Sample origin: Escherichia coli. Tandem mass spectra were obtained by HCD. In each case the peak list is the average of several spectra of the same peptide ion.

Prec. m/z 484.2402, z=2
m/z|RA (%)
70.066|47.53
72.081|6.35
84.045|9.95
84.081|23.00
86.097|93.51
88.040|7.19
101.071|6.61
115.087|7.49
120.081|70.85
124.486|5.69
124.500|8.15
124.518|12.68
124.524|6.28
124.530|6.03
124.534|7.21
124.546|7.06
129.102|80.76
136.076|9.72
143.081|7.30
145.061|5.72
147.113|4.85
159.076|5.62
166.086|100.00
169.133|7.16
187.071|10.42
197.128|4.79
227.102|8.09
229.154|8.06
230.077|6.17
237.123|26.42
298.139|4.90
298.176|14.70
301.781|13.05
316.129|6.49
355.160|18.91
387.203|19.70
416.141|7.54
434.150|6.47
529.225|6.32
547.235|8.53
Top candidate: SGSSDLLAAF (confidence 99%)
Mods: none
Formula: C42H66N10O16
Explained intensity: 48%
Bond coverage: 5 of 9
Organism: Escherichia coli
Ion assignments:
immonium L/I	86.10
immonium D	88.04
internal-AA-CO	115.09
immonium F	120.08
internal-AA	143.08
b2	145.06
y1	166.09
y2	237.12
b5-H2O	416.14
b5	434.15
b6-H2O	529.23
b6	547.24